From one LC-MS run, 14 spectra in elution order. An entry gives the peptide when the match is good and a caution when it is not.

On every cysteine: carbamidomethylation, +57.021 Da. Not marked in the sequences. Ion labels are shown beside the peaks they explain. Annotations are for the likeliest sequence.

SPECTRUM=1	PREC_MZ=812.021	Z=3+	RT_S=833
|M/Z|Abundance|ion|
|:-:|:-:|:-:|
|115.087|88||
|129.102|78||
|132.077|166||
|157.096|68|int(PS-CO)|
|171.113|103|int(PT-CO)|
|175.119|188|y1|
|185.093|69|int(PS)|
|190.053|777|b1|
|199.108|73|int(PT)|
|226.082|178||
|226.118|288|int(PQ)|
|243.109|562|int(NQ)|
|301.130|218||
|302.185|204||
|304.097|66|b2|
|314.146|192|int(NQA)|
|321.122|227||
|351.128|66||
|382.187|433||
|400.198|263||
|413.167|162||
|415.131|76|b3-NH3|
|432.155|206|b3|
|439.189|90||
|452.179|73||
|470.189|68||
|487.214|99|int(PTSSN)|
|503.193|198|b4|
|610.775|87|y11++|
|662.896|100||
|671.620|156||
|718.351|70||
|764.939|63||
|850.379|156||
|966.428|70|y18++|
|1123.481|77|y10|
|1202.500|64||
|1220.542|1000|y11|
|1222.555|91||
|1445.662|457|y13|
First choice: (ac)-M(ox)NQAPTSSNPQPSADDEESSKR
Estimated confidence: 90%

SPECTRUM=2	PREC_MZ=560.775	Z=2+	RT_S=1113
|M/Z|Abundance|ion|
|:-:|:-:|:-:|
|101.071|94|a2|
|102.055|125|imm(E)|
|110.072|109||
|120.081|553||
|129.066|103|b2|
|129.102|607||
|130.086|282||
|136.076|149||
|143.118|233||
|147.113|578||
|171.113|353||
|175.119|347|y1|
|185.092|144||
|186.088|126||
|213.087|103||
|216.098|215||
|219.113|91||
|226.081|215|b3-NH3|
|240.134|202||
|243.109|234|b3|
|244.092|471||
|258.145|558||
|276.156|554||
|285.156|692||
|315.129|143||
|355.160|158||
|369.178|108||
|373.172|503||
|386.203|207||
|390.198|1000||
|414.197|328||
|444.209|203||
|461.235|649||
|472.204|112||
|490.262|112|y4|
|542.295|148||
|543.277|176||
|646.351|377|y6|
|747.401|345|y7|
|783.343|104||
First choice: AGNMTGVVSER
Estimated confidence: 99%

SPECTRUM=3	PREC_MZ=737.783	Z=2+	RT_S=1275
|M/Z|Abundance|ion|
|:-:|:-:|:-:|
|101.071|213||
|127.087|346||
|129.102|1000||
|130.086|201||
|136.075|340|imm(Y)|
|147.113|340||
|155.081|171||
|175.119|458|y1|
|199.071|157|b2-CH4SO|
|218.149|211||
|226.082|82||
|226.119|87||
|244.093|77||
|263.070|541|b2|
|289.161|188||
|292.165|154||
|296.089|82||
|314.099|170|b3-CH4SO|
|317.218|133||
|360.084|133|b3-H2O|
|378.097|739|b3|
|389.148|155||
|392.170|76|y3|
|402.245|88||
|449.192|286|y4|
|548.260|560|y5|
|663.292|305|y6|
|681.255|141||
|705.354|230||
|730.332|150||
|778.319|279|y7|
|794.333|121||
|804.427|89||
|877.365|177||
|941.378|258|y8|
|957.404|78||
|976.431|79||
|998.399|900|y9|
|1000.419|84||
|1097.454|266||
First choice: M(ox)DDVGYDDVGGCR
Estimated confidence: 99%

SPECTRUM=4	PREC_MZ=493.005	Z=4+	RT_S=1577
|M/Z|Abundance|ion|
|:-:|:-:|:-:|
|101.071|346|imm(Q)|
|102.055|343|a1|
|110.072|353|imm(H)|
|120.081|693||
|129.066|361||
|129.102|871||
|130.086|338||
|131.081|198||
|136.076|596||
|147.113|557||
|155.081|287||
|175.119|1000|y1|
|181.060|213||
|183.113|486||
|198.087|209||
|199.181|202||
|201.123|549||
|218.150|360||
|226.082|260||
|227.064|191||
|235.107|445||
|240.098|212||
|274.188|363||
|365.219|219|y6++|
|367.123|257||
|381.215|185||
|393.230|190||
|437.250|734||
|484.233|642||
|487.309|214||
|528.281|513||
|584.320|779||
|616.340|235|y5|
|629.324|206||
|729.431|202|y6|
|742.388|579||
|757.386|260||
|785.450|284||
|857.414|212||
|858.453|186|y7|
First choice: EALQSTESKHELEALQR
Estimated confidence: 90%

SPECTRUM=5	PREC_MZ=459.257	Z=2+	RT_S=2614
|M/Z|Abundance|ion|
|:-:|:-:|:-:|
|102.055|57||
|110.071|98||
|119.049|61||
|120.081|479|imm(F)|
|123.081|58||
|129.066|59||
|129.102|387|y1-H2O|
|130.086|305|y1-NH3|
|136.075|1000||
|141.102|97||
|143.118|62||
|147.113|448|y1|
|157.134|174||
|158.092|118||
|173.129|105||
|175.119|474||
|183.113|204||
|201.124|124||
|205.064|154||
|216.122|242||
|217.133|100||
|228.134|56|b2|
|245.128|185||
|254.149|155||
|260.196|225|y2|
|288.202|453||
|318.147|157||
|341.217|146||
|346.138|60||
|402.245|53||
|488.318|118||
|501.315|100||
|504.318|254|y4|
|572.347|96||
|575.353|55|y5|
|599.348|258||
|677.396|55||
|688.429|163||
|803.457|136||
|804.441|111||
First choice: LNDAPFLK
Estimated confidence: 99%

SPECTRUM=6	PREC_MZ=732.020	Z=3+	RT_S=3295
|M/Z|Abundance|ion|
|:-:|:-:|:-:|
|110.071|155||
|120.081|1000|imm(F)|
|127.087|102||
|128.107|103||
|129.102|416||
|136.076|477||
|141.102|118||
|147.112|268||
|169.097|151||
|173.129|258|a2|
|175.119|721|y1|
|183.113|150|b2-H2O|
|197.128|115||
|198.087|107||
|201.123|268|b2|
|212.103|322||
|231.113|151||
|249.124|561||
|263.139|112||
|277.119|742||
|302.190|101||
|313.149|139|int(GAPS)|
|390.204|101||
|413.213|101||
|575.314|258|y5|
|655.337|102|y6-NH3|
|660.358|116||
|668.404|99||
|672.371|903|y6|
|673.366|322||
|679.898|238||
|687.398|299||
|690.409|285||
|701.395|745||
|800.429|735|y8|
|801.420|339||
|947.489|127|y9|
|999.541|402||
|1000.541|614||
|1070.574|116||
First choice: VTEQGEM(ox)ITQNFGAPSIAER
Estimated confidence: 90%

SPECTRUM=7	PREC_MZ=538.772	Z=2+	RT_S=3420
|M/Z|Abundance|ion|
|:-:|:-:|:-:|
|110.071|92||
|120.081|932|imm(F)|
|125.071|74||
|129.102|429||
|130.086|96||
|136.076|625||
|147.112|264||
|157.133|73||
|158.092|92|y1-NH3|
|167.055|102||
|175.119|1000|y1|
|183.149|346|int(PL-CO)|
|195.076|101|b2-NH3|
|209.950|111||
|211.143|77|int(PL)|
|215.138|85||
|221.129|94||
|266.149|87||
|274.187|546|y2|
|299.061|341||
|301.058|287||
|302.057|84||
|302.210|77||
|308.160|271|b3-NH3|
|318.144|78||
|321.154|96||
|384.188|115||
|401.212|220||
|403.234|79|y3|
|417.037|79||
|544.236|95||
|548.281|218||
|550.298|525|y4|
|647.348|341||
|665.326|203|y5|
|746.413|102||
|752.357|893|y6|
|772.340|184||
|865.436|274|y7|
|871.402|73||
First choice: NPLSDFEVR
Estimated confidence: 99%
Likely interfering peptide: KENGDLDVVVFPER [z=3] - y3 401.21, b5 544.24, y4 548.28, y5 647.35

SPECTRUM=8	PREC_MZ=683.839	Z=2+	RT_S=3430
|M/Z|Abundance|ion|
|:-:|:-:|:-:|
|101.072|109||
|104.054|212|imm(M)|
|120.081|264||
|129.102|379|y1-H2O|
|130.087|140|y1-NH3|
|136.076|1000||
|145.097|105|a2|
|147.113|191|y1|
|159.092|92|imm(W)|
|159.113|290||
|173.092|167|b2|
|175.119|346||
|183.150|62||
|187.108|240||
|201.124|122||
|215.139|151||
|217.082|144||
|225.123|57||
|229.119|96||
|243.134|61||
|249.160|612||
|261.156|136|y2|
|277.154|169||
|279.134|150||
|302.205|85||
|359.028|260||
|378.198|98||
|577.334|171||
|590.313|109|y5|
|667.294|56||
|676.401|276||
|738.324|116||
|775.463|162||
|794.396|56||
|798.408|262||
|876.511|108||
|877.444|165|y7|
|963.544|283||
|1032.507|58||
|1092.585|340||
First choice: ATMSVTWSELNK
Estimated confidence: 90%

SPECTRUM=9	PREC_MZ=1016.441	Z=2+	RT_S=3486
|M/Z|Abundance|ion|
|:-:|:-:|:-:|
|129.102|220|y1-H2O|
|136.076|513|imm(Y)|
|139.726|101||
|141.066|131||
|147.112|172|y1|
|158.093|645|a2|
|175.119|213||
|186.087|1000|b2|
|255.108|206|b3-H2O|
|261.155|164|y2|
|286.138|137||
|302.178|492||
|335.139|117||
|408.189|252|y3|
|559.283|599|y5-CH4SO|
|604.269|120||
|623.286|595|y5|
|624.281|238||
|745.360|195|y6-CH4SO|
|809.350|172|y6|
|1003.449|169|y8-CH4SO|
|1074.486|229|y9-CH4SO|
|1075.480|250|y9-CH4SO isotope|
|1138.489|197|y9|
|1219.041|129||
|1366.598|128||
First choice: NASSSYGNLAEEWSQM(ox)NK
Estimated confidence: 90%

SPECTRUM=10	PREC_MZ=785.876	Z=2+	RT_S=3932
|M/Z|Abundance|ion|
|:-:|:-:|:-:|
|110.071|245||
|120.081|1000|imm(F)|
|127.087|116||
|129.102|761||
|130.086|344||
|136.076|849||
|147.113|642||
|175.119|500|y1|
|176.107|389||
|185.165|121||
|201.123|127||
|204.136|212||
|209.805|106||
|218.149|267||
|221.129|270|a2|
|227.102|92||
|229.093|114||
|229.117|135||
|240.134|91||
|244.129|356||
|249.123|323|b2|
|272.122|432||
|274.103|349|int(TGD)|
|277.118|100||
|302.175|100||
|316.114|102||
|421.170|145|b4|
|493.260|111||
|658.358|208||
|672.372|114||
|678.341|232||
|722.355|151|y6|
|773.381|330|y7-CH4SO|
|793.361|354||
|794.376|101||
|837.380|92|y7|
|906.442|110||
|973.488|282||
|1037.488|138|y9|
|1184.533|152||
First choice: FTGDLSLDSVDM(ox)VR
Estimated confidence: 90%

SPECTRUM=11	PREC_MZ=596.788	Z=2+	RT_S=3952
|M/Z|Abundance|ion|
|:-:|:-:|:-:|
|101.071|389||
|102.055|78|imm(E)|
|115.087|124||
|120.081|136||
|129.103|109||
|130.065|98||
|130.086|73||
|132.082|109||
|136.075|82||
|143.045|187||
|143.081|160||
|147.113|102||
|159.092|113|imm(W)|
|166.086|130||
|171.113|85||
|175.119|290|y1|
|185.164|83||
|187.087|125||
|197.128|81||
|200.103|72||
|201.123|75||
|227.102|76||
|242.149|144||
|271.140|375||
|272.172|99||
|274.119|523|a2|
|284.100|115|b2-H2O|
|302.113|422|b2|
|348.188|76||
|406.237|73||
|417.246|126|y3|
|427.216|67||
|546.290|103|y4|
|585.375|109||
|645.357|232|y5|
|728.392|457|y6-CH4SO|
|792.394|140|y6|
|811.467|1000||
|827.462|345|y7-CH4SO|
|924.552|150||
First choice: DWVM(ox)VELER
Estimated confidence: 99%

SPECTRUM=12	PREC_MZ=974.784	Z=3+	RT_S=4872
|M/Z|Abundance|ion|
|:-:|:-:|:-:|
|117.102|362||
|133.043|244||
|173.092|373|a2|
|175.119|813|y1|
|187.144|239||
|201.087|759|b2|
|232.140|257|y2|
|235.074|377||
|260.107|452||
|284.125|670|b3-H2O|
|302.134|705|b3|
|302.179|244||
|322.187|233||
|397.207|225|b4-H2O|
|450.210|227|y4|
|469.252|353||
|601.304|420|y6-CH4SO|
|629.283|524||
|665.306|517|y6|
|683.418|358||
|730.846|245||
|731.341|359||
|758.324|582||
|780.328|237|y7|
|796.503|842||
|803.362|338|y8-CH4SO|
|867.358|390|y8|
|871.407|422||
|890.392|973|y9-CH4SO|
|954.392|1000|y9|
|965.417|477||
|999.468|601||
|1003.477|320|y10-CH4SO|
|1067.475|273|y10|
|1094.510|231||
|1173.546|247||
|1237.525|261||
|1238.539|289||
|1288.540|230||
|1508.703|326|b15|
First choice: AETIAAEDILHDTGAISM(ox)ISSDSQAM(ox)GR
Estimated confidence: 90%

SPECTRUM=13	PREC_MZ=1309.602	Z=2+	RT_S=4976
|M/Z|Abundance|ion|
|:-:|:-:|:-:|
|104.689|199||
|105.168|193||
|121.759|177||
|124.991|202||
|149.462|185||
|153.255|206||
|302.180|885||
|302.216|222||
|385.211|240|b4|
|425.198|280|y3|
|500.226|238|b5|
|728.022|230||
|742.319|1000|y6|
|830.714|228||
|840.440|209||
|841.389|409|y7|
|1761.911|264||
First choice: VGLDDVYEGNSEVDATIVSTEYDK
Estimated confidence: 60%

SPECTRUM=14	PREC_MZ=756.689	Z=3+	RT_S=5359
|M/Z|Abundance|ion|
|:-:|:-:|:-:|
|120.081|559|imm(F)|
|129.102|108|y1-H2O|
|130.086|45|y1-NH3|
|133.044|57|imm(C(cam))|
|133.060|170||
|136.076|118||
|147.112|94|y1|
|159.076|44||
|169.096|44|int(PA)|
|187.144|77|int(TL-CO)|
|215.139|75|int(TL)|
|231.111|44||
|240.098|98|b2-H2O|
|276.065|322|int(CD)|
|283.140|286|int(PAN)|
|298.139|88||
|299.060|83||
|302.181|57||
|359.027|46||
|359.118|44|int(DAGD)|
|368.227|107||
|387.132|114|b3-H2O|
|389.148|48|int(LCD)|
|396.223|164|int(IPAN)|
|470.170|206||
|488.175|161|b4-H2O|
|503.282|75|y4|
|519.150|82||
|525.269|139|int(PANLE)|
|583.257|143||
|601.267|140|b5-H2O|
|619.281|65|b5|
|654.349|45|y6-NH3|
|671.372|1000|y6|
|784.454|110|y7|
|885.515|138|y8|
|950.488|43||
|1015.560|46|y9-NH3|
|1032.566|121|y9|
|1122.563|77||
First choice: EQM(ox)TLCDAGDVFTIPANLEK
Estimated confidence: 90%

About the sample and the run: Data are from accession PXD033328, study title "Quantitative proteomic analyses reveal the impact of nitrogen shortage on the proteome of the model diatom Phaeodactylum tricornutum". The sample derives from Phaeodactylum tricornutum. The study provides a reference proteome of the model diatom Phaeodactylum tricornutum under nitrogen shortage. Cells were grown for 7 days in triplicate flasks in nitrogen-rich (10N10P) or nitrate-free (00N10P) artificial seawater medium, and proteomes were compared by label-free quantitative proteomics. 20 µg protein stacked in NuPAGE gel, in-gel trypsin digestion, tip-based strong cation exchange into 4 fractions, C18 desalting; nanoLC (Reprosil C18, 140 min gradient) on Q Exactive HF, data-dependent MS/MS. Experimental condition: strain: Pt1 CCMP2561; material: cells; time: 7 days. Digestion protease: trypsin. Note that the data were acquired on Q Exactive HF with HCD fragmentation.